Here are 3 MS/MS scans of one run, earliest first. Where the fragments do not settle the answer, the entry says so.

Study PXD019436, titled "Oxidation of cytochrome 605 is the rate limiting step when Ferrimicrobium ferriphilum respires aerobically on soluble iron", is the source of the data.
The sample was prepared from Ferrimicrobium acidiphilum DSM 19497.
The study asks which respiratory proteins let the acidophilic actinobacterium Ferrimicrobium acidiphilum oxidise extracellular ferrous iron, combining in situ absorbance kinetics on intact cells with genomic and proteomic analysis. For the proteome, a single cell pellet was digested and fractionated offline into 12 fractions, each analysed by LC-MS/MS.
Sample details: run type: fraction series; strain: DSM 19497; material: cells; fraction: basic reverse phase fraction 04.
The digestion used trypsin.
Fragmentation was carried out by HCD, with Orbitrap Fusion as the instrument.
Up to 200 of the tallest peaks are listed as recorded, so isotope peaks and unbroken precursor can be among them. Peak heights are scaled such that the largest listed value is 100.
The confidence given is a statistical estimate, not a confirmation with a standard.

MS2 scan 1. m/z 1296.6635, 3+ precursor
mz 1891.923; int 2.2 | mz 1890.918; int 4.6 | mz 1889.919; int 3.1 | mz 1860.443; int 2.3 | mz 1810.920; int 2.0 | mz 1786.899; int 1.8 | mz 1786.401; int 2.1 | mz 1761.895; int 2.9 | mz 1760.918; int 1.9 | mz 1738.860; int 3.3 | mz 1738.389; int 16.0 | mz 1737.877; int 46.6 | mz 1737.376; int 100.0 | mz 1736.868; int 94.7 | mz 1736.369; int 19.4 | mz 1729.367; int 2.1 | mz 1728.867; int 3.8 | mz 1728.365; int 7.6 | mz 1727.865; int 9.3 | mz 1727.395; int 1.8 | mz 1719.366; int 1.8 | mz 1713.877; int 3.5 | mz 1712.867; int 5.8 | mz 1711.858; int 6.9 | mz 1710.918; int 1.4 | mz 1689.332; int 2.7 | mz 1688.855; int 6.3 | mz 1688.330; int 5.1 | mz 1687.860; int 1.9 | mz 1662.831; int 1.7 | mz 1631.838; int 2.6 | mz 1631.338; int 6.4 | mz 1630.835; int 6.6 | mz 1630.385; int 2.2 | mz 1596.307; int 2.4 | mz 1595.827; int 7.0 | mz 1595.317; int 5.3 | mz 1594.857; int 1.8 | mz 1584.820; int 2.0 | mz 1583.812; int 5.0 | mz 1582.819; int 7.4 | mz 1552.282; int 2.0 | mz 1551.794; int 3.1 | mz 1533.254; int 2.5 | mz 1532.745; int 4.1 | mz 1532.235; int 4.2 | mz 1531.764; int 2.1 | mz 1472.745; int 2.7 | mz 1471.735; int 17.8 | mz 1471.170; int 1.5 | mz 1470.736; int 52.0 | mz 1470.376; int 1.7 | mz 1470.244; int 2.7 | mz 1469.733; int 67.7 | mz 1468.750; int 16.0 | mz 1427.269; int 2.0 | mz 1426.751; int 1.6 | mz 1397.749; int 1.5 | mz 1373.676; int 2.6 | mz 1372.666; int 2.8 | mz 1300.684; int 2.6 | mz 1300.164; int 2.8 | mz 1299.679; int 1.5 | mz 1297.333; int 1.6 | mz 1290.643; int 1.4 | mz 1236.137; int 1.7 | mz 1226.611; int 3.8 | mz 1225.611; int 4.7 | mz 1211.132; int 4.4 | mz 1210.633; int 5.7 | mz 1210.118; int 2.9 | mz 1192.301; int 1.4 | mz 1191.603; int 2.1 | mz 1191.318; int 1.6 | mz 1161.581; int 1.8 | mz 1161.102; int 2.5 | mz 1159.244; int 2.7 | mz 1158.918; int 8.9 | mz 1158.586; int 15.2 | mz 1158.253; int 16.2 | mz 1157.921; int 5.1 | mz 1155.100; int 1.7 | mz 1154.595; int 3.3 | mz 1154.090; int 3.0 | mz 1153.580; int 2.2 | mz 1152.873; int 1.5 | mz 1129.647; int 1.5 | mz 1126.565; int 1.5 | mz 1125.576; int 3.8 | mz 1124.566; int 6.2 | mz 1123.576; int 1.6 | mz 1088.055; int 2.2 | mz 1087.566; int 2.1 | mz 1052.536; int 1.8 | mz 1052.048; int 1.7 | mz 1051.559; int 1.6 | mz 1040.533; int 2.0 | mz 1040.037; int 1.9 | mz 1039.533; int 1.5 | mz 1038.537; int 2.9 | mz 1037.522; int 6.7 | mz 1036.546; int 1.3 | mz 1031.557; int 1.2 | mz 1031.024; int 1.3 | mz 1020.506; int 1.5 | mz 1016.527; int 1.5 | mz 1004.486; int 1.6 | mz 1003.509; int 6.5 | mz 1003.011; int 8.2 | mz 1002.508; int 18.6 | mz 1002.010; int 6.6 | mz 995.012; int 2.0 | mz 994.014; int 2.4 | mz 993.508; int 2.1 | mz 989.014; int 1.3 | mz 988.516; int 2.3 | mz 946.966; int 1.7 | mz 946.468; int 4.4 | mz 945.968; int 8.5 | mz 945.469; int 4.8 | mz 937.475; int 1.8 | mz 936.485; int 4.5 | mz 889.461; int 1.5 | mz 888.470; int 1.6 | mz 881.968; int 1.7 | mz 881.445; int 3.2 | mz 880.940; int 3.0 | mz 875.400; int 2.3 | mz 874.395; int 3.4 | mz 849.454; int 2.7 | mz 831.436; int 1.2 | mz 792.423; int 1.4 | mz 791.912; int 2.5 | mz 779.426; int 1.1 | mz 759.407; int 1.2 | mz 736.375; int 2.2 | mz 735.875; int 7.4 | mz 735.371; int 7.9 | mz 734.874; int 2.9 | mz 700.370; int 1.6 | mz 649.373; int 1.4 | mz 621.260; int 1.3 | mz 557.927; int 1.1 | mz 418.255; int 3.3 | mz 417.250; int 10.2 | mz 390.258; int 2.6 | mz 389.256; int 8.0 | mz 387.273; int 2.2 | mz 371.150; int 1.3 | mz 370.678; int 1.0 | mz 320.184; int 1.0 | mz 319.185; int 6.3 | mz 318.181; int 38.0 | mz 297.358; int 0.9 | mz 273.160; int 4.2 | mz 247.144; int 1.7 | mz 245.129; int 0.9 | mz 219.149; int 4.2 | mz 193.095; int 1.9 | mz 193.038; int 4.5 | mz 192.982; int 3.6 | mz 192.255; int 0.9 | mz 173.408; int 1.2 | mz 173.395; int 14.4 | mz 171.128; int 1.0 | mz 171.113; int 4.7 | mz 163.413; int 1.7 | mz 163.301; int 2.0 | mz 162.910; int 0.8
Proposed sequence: AVFVPNASYSGPVKPSLSQ(deam)FVELPFTSTSAEFN(deam)VLR (about even, 50%); else AVFVPN(deam)ASYSGPVKPSLSQFVELPFTSTSAEFN(deam)VLR (less likely, 5%); else other (about even, 45%)
Same sequence; the site is what is uncertain.
Ions assigned for the first candidate:
ion	m/z
b2	171.113
internal-VF-CO	219.149
internal-PF	245.129
internal-VF	247.144
b3	318.181
b3 iso1	319.185
y3	387.273
a4	389.256
a4 iso1	390.258
b4	417.250
b4 iso1	418.255
y5	649.373
b14-H2O 2+	700.370
y13 2+	735.371
y13 2+ iso1	735.875
y13 2+ iso2	736.375
y14 2+	791.912
b16-H2O 2+	792.423
y7-H2O	831.436
y7	849.454
y8	936.485
y9-NH3	1020.506
b20-NH3 2+	1031.024
y9	1037.522
y10	1124.566
y10 iso1	1125.576
b22 2+	1153.580
b22 2+ iso1	1154.090
b22 2+ iso2	1154.595
b22 2+ iso3	1155.100
b23 2+	1210.118
y11	1225.611
y11 iso1	1226.611
y22 2+	1236.137
parent-H2O 3+	1290.643
y23 2+	1300.164
y12	1372.666
y12 iso1	1373.676
y26 2+	1426.751
y13	1469.733
y13 iso1	1470.736
y13 iso2	1471.735
y13 iso3	1472.745
y28 2+	1551.794
y28 2+ iso1	1552.282
y14	1582.819
y14 iso1	1583.812
y14 iso2	1584.820
y29 2+	1595.317
y29 2+ iso1	1595.827
y30 2+	1630.835
y30 2+ iso1	1631.338
y30 2+ iso2	1631.838
y31 2+	1687.860
y15	1711.858
y15 iso1	1712.867
y15 iso2	1713.877
y32-H2O 2+	1727.395
y32-NH3 2+	1727.865
y32-NH3 2+ iso1	1728.365
y32-NH3 2+ iso2	1728.867
y32-NH3 2+ iso3	1729.367
y32 2+	1736.369
y16	1810.920

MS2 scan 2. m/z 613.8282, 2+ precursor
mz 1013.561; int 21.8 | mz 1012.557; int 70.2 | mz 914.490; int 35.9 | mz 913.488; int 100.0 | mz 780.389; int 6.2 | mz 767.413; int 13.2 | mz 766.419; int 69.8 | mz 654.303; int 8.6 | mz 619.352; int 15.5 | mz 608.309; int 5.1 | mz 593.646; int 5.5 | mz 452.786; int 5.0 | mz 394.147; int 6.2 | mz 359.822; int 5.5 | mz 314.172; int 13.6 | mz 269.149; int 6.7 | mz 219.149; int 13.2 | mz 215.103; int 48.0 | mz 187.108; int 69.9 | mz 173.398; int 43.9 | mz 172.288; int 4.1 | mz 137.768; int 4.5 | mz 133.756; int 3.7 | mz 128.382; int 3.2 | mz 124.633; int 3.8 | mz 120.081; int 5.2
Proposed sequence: DVVFFMN(deam)LLK (more likely than not, 80%); else other (less likely, 20%)
Ions assigned:
ion	m/z
immonium F	120.081
a2	187.108
b2	215.103
b3	314.172
internal-FMN(deam)	394.147
b5	608.309
y5	619.352
y6	766.419
y7	913.488
y7 iso1	914.490
y8	1012.557
y8 iso1	1013.561

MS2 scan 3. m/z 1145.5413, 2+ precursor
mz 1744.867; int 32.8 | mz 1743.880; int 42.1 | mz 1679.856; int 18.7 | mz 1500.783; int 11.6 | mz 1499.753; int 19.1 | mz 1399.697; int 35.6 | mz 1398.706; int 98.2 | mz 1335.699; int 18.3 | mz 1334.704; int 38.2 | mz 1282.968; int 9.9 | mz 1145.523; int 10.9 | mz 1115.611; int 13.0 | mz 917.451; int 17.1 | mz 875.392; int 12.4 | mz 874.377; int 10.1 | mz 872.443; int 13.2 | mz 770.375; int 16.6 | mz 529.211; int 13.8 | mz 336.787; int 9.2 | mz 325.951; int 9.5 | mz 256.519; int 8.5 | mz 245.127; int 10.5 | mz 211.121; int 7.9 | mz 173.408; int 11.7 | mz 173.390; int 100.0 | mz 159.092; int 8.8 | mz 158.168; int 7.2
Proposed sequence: WSN(deam)GTPFTPADVVFTFDM(ox)LK (highly likely, 90%)
Modifications: deamidation on N3 and oxidation on M18 | Precursor error: +0.7 ppm | Order taken from the database: W1-T5, P6-F7, P9-V13, T15-K20
Ions assigned:
ion	m/z
immonium W	159.092
b5-H2O	529.211
y6	770.375
y15 2+	872.443
b8-H2O	874.377
y7	917.451
y12-CH4SO	1334.704
y12-CH4SO iso1	1335.699
y12	1398.706
y13	1499.753
y15	1743.880